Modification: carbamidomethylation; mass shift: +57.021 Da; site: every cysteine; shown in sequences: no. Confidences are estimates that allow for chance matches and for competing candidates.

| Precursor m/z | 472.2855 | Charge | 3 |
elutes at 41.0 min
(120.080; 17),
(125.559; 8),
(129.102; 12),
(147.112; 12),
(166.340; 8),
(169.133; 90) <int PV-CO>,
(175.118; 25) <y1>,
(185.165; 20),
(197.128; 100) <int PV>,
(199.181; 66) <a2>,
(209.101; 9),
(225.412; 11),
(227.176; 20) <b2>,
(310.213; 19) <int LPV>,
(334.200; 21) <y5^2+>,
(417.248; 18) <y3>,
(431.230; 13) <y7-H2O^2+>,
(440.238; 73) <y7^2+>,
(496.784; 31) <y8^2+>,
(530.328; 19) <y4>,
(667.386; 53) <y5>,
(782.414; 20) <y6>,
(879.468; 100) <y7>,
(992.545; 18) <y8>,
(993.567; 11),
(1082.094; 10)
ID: ILPVLPDHLIER
Confidence: 99%
Lower-ranked matches: none
Modifications: none; Elemental formula: C66H111N17O17; Calculated monoisotopic mass: 1413.8344 Da; Error: +0.2 ppm; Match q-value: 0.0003; Neutral mass: 1413.835 Da; Residues whose order the peaks leave open: P3-V4, I10-E11

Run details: The enzyme used for digestion was trypsin. Tandem mass spectra were obtained on Q Exactive HF by means of HCD fragmentation.